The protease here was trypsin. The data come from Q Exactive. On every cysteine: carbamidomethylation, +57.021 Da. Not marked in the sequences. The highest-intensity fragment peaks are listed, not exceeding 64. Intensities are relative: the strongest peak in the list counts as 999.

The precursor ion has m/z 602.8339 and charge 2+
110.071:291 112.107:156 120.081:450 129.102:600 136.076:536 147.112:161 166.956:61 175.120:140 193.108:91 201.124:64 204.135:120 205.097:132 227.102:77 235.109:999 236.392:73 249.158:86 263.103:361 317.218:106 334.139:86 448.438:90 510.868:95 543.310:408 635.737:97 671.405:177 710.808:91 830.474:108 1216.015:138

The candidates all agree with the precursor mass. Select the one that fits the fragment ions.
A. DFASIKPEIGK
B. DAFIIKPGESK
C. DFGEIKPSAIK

A; DFASIKPEIGK.

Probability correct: 0.99
Marked peaks:
147.112	y1
204.135	y2
317.218	y3
543.310	y5
671.405	y6
263.103	b2
334.139	b3
129.102	y1-H2O
235.109	a2
201.124	int SI
227.102	int PE
120.081	imm(F)